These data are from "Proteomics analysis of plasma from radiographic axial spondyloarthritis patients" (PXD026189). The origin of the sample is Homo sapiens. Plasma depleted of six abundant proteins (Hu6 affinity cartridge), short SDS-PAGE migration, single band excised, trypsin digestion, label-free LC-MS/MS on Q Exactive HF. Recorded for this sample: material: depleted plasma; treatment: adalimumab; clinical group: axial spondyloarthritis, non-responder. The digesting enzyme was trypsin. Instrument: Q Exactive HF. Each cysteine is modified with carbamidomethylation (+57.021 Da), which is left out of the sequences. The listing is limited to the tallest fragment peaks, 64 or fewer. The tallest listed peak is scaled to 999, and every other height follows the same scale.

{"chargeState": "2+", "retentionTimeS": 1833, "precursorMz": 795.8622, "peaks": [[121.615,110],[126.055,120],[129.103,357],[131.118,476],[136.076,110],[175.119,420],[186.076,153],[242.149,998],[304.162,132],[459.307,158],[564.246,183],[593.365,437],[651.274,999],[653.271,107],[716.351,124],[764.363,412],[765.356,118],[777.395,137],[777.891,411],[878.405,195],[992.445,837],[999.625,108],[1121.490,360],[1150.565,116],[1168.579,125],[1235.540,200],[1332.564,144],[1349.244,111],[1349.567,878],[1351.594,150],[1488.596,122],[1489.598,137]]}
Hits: no peptide assigned
Observed mass: 1589.710 Da